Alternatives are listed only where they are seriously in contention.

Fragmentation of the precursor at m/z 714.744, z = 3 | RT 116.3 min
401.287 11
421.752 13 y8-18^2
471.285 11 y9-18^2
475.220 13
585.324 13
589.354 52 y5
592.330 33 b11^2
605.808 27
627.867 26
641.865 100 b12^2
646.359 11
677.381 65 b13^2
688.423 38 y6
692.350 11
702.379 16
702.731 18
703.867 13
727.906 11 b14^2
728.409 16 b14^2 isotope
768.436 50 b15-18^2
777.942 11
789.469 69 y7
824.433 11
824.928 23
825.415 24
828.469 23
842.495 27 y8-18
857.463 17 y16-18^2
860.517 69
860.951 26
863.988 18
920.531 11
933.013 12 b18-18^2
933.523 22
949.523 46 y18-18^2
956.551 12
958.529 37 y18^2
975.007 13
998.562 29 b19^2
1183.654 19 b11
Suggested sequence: ILAITEAIKDDVATVDTLLK (fairly confident)
Modifications: none
Chemical formula: C96H168N22O32
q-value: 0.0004
Residues whose order the peaks leave open: A3-D11, D16-L19

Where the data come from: Protein digestion was performed with trypsin. Spectra were acquired by CID fragmentation; the instrument was LTQ Orbitrap Velos.